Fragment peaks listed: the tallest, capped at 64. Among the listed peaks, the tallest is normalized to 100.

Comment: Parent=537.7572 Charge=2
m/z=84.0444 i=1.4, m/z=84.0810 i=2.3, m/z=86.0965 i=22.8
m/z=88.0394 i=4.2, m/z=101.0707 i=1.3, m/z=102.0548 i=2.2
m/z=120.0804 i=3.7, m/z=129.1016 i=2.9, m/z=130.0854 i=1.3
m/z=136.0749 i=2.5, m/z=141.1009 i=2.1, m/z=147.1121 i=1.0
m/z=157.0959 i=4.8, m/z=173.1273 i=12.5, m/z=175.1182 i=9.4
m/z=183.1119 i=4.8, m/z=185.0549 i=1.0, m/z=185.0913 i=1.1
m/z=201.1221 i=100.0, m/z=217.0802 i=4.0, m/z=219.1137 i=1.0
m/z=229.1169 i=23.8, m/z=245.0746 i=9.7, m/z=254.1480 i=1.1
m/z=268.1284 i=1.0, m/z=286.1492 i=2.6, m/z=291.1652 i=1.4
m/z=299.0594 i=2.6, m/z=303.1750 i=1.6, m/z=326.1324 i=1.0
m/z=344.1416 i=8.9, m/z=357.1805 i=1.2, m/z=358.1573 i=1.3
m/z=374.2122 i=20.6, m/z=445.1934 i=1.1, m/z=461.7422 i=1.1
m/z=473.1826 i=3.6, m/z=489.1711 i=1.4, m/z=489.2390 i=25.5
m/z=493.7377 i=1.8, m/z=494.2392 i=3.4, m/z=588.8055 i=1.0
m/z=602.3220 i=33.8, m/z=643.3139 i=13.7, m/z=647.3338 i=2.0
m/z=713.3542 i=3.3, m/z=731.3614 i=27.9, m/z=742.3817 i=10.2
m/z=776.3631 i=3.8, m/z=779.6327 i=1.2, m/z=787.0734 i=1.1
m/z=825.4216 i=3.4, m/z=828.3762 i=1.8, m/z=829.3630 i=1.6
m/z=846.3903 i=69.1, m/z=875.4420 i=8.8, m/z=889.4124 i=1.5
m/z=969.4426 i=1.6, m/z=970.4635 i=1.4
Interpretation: DLDELDAQR, probability 0.99
PTMs: none; Calculated mass: 1073.4989 Da; Precursor mass error: +0.9 ppm; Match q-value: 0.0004; Precursor neutral mass: 1073.500 Da; Order taken from the database: D1-L2
Interpreted peaks:
a2 201.1221
y7 846.3903
y5 602.3220
y6 731.3614
y4 489.2390
b2 229.1169
immonium L/I 86.0965
y3 374.2122
internal-DE 245.0746
y1 175.1182
b3 344.1416
a1 88.0394
internal-DE-28 217.0802
b4 473.1826
y6-18 713.3542
y2-17 286.1492
immonium E 102.0548
y7-18 828.3762
y7-17 829.3630
y2 303.1750
immonium E-18 84.0444
immonium Q 101.0707
internal-LDE 358.1573
y6-18^2+ 357.1805
a4 445.1934
b3-18 326.1324

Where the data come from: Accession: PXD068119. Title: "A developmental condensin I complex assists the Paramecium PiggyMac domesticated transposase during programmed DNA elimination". The sample was obtained from Paramecium tetraurelia. Enzymatic digestion was performed using trypsin. The spectra were recorded on timsTOF Pro 2.